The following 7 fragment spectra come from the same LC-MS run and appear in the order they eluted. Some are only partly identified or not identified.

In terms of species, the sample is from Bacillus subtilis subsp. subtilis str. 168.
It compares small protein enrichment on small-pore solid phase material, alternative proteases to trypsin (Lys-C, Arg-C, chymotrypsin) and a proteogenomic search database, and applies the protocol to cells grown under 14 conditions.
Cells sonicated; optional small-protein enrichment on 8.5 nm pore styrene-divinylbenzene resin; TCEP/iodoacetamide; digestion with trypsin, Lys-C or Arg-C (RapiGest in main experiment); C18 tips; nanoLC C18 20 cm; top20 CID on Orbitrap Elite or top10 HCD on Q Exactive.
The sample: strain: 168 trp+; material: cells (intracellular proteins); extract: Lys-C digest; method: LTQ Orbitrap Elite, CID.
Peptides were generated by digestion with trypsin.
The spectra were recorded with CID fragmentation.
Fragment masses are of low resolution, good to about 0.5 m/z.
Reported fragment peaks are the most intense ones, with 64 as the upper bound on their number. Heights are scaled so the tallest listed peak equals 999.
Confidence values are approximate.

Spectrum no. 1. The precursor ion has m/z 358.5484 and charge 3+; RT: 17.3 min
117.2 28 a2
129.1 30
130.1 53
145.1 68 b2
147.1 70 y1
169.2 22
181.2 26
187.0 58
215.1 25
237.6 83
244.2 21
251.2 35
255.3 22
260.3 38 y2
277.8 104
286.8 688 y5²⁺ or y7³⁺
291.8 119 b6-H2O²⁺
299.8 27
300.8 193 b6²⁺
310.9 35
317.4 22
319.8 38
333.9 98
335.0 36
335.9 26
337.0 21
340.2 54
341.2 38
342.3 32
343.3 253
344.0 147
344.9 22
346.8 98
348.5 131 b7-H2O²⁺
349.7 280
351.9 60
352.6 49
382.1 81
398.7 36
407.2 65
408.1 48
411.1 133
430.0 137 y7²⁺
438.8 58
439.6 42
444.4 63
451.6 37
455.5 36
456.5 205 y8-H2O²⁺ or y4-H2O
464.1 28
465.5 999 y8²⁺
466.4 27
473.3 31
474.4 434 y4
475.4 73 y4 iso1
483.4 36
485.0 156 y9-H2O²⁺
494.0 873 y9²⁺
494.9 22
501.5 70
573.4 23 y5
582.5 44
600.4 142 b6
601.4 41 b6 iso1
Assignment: SGAREVLTIK
How sure: 0.99
Modified residues: none
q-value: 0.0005
From protein: Large ribosomal subunit protein uL14 (rplN, P12875)
Precursor neutral mass: 1072.623 Da
Specificity: one end was not made by the enzyme

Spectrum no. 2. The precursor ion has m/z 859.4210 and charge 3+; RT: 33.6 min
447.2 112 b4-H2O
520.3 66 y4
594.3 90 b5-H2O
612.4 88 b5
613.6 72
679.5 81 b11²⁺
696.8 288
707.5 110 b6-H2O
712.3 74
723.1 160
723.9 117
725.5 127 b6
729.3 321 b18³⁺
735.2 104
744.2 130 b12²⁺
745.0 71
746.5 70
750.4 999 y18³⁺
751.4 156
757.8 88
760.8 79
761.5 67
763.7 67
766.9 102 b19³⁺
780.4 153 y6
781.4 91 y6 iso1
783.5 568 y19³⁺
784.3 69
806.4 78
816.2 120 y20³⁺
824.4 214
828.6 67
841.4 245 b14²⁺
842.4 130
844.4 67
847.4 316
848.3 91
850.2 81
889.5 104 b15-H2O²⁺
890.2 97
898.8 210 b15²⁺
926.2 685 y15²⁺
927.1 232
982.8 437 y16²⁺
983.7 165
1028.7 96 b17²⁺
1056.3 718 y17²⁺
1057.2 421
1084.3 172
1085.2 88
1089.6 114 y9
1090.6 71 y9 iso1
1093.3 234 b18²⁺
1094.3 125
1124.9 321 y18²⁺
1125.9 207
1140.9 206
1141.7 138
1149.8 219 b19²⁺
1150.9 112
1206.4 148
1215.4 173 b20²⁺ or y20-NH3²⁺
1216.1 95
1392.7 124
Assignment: EVVHFIPRHEIEGHDMEEIMK isolated at M+1
How sure: 0.99
Modified residues: none
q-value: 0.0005
From protein: Bacilliredoxin BrxA (brxA, P54170)
Precursor neutral mass: 2575.241 Da (M+1 peak)

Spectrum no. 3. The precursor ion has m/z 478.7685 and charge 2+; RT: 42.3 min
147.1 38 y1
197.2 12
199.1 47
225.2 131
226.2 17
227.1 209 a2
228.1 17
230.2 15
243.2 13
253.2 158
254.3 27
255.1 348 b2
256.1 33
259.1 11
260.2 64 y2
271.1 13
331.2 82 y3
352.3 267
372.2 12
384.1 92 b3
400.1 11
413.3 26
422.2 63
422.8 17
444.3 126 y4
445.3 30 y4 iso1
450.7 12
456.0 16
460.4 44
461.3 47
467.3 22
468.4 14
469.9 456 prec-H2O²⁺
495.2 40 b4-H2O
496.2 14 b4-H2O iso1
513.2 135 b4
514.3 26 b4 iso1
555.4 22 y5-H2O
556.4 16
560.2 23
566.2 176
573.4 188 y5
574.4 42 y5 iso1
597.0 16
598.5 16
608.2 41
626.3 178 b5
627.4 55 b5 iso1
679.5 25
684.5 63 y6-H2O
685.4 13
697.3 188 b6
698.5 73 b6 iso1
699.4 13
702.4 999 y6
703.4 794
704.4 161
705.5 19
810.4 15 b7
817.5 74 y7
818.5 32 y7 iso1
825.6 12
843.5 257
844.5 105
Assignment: [+26.0157]-IDEELALK
How sure: 0.45
Alternatives: anything else (confidence 0.55)
Precursor neutral mass: 955.522 Da

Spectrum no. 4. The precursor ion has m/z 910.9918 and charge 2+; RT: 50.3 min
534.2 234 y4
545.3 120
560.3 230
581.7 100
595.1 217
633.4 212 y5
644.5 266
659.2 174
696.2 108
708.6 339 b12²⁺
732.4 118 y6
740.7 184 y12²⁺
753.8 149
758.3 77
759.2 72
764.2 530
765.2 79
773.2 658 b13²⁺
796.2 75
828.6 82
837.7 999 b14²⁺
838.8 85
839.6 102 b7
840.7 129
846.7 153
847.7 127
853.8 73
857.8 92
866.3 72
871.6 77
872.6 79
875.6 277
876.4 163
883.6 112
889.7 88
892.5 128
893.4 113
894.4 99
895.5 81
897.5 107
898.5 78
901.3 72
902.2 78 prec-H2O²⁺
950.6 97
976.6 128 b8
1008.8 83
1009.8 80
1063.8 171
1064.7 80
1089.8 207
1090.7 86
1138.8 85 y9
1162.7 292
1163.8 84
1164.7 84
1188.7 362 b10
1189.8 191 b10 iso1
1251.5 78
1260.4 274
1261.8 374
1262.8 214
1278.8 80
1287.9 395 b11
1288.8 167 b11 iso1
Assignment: [+26.0157]-ISDDIIRHIVVKEEE
How sure: 0.40
Alternatives: anything else (confidence 0.60)
Precursor neutral mass: 1819.969 Da

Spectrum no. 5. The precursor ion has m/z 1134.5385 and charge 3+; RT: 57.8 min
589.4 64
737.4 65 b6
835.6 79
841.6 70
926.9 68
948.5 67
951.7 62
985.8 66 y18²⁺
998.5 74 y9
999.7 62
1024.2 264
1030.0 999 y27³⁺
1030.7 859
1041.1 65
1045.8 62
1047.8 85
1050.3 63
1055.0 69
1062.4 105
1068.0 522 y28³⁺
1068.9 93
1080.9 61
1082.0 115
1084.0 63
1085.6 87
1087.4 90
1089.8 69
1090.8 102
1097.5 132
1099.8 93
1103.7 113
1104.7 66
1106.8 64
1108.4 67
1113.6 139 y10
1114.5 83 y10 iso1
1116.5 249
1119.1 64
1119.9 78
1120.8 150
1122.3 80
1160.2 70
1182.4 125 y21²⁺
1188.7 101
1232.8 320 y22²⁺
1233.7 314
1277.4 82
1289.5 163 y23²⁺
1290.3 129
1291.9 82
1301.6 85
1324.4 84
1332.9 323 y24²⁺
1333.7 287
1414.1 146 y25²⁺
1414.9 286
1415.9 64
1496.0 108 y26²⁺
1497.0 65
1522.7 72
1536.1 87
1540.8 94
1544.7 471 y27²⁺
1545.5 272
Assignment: AELPYYSLTDYDTLTEVALEN[+0.9840]GNIHSDDLK isolated at M+1
How sure: 0.50
Alternatives: AELPYYSLTDYDTLTEVALEN[+0.9840]GN[+0.9840]IHSDDLK (confidence 0.30); anything else (confidence 0.20)
Precursor neutral mass: 3400.594 Da (M+1 peak)

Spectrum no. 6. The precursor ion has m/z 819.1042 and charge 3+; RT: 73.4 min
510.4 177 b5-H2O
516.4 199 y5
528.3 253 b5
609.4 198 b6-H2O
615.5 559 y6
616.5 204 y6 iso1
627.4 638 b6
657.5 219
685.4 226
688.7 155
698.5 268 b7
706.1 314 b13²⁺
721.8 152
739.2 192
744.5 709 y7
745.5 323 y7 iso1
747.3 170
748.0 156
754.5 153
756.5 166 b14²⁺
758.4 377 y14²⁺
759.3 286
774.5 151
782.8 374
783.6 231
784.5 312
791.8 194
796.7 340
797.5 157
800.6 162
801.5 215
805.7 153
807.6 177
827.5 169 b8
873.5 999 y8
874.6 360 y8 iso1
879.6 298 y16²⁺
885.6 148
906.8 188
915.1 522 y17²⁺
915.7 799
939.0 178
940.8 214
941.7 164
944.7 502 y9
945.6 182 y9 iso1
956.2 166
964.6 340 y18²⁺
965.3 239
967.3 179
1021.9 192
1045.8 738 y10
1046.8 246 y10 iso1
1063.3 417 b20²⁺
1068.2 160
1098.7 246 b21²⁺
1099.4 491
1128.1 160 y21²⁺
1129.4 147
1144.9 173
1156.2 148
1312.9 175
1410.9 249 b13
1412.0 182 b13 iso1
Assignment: SLVDLVAELNQEVTAEEVNAALK
How sure: 0.99
Modified residues: none
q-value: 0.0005
From protein: Glyceraldehyde-3-phosphate dehydrogenase 1 (gapA, P09124)
Precursor neutral mass: 2454.291 Da
Specificity: one end was not made by the enzyme

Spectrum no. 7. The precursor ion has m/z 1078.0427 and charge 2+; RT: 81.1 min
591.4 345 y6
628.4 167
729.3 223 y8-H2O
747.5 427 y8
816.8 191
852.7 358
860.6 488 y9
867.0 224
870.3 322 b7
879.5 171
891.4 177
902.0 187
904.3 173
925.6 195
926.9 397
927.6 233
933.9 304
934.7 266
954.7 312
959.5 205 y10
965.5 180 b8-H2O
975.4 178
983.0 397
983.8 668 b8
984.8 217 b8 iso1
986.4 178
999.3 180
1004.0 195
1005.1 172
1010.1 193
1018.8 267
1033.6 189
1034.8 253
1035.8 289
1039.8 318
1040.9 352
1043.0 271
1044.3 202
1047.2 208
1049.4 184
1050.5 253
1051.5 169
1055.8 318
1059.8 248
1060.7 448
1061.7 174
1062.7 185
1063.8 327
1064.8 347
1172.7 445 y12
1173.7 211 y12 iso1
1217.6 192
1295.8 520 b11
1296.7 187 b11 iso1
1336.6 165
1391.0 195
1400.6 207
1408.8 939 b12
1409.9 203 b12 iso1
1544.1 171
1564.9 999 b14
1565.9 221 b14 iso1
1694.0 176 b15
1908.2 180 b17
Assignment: TYELTDFIVNVLGVEDVGAT
How sure: 0.90
Modified residues: none
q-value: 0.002
From protein: Lactate utilization protein A (lutA, O07020)
Precursor neutral mass: 2154.071 Da
Specificity: one end was not made by the enzyme